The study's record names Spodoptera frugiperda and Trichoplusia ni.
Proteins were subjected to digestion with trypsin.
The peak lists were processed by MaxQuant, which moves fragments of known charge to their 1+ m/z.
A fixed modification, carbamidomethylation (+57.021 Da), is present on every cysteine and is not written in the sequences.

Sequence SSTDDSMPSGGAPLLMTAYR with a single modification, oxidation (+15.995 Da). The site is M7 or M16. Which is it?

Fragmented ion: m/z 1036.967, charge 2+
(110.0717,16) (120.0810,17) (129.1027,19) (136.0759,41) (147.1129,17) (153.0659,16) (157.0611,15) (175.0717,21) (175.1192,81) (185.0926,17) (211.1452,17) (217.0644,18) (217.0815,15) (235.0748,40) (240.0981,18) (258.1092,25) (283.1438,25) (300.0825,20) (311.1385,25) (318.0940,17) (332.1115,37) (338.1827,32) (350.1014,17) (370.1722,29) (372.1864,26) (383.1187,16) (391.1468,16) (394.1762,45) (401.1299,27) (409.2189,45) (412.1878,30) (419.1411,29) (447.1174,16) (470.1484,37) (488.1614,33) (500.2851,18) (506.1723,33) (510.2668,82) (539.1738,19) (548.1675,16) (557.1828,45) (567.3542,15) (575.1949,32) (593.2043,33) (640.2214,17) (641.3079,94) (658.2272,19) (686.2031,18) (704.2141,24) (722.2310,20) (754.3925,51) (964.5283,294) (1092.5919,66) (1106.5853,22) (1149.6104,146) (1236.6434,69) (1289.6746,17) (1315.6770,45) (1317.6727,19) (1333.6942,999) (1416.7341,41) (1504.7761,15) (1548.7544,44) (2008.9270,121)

The modification is assigned to M7: SSTDDSM[Oxidation]PSGGAPLLMTAYR. Localization to M7 is in line with y8 at 964.5283, y11 at 1149.6104 and y13 at 1333.6942; localization to M16 is not.

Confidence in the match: 99%
Fragment annotation:
- 136.0759: imm(Y)
- 157.0611: b2-H2O
- 175.0717: b2
- 175.1192: y1
- 185.0926: internal-PS
- 211.1452: internal-PL
- 217.0644: internal-SM[Oxidation]-H2O
- 217.0815: internal-TD
- 235.0748: internal-SM[Oxidation]
- 258.1092: b3-H2O
- 300.0825: internal-DDS-H2O
- 318.0940: internal-DDS
- 332.1115: internal-TDD
- 338.1827: y2
- 350.1014: internal-DSM[Oxidation]
- 370.1722: internal-PSGGA
- 391.1468: b4
- 409.2189: y3
- 419.1411: internal-STDD
- 488.1614: b5-H2O
- 506.1723: b5
- 510.2668: y4
- 575.1949: b6-H2O
- 593.2043: b6
- 641.3079: y5
- 722.2310: b7-H2O
- 754.3925: y6
- 964.5283: y8
- 1092.5919: y10
- 1149.6104: y11
- 1236.6434: y12
- 1315.6770: y13-H2O
- 1333.6942: y13
- 1416.7341: y14-CH4SO